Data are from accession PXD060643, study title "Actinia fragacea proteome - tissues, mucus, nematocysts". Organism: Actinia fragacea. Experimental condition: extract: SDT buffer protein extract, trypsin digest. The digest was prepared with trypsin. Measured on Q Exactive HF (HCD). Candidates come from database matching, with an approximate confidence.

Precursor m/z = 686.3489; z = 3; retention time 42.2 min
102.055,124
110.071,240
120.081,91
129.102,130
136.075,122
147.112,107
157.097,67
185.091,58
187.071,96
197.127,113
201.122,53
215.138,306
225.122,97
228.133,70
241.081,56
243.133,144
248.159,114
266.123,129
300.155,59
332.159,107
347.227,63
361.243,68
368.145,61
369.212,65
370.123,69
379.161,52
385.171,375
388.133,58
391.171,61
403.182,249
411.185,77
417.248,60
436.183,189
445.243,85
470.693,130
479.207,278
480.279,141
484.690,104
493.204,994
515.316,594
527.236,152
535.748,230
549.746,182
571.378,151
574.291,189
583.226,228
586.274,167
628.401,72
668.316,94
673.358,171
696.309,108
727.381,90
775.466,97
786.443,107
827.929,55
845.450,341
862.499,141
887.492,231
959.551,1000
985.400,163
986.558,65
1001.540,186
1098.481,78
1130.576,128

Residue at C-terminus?
Lysine (K)

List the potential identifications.
- HQHPPC[Carbamidomethyl]NNIPSFLPASLK [very strong]

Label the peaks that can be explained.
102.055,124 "?"
110.071,240 "imm(H)"
120.081,91 "imm(F)"
129.102,130 "y1-H2O"
136.075,122 "?"
147.112,107 "y1"
157.097,67 "internal PS-CO"
185.091,58 "internal PS"
187.071,96 "?"
197.127,113 "?"
201.122,53 "y4-NH3++"
215.138,306 "?"
225.122,97 "?"
228.133,70 "internal NI"
241.081,56 "?"
243.133,144 "?"
248.159,114 "?"
266.123,129 "b2"
300.155,59 "?"
332.159,107 "internal PSF"
347.227,63 "y3"
361.243,68 "?"
368.145,61 "?"
369.212,65 "internal LPAS"
370.123,69 "?"
379.161,52 "b6++"
385.171,375 "b3-H2O"
388.133,58 "?"
391.171,61 "?"
403.182,249 "b3"
411.185,77 "?"
417.248,60 "?"
436.183,189 "b7++"
445.243,85 "internal IPSF"
470.693,130 "?"
479.207,278 "?"
480.279,141 "y9++"
484.690,104 "b8-NH3++"
493.204,994 "b8++"
515.316,594 "y5"
527.236,152 "?"
535.748,230 "?"
549.746,182 "b9++"
571.378,151 "?"
574.291,189 "?"
583.226,228 "internal PPC[Carbamidomethyl]NN"
586.274,167 "?"
628.401,72 "y6"
668.316,94 "?"
673.358,171 "?"
696.309,108 "internal PPC[Carbamidomethyl]NNI"
727.381,90 "?"
775.466,97 "y7"
786.443,107 "?"
827.929,55 "y15++"
845.450,341 "?"
862.499,141 "y8"
887.492,231 "?"
959.551,1000 "y9"
985.400,163 "b8"
986.558,65 "?"
1001.540,186 "?"
1098.481,78 "b9"
1130.576,128 "?"

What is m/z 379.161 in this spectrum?
The peak at m/z 379.161 is the ion b6++, which here means the first 6 residues (HQHPPC), charge 2+.

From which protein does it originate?
Failed axon connections homolog (LOC116292858, A0A6P8HM51, Actinia tenebrosa), residues 69 to 86.